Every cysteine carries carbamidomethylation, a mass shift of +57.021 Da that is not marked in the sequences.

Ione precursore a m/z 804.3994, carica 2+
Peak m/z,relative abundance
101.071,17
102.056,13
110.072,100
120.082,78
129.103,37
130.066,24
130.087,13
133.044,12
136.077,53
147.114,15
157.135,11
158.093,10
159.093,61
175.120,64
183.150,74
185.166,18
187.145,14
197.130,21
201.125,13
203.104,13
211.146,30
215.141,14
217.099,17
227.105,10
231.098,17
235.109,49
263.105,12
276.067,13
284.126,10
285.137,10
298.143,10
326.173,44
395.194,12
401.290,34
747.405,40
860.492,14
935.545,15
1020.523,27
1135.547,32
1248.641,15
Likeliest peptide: DFPLDCISSGDLLR - 99%
Modified residues: only the fixed ones
Chemical formula: C69H110N18O24S
Theoretical neutral mass: 1606.7661 Da
Precursor mass error: +11.3 ppm
Matched intensity: 40%
Cleavages seen: 8 of 13
From protein: GTP:AMP phosphotransferase, mitochondrial (AK3, Q564A6)
Location: 33-46
Order taken from the database: D1-F2, S8-D11
Explained peaks: 175.120 -> y1, 401.290 -> y3, 747.405 -> y7, 860.492 -> y8, 1020.523 -> y9, 1135.547 -> y10, 1248.641 -> y11, 263.105 -> b2, 158.093 -> y1-NH3, 235.109 -> a2, 326.173 -> internal-PLD, 120.082 -> imm F, 133.044 -> imm C(cam)

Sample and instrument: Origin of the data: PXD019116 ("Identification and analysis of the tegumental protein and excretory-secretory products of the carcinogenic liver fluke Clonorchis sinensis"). Organisms in this study: Rattus norvegicus and Clonorchis sinensis. Proteome characterisation of adult Clonorchis sinensis liver flukes, a carcinogenic parasite, to find excretory-secretory products, tegument proteins and outer surface proteins. Three fractions were each analysed once: 6-h culture supernatant, sequentially extracted tegument, and surface-biotinylated proteins purified by streptavidin. Sample details: time: adult stage. The peptides come from proteins digested with trypsin. Note that the instrument was LTQ Orbitrap Elite.